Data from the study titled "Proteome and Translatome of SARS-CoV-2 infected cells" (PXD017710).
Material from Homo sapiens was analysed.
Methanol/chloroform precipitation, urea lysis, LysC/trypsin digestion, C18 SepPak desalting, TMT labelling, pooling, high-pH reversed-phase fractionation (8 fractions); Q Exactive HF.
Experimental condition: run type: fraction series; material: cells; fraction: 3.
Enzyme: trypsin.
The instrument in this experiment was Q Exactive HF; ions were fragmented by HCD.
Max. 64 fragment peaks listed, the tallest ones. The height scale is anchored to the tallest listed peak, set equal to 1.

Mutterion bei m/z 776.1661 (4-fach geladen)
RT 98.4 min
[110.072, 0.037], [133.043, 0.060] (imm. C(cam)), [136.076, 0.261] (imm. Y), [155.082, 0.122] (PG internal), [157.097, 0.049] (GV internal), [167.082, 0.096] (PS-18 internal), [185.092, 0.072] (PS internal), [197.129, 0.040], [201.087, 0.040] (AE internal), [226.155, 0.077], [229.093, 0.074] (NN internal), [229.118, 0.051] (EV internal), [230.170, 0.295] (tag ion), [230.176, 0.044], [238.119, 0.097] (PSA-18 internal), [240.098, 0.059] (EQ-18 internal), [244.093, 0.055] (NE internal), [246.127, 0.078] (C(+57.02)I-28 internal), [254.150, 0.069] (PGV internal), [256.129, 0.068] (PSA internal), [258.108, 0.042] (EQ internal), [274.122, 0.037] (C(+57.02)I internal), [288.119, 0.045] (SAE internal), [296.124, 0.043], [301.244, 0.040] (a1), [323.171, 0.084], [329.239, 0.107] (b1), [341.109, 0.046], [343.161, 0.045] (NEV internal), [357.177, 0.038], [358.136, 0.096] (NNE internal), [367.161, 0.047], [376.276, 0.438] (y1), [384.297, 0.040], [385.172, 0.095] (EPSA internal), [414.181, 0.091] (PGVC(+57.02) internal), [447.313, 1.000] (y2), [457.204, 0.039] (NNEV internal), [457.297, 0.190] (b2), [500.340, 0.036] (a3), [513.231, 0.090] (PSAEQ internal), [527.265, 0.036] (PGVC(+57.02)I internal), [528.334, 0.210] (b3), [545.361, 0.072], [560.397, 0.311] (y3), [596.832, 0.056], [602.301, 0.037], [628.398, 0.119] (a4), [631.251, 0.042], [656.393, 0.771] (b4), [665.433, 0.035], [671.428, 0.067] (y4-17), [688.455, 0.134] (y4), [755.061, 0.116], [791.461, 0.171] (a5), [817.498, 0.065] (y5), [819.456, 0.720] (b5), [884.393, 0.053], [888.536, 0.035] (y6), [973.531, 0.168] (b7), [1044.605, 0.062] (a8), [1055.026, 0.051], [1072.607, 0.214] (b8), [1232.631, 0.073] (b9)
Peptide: (+229.16)-VQAQYPGVC(+57.02)INNEVVEPSAEQIAK(+229.16) (0.99)
Elemental formula: C130[13C]8H223N33[15N]2O43S | Mass error: +2.7 ppm | Matched intensity: 88% | Protein match: Histamine N-methyltransferase (HNMT, P50135) | Precursor neutral mass: 3100.635 Da | Stretches of unproven order: P6-G7, I10-S18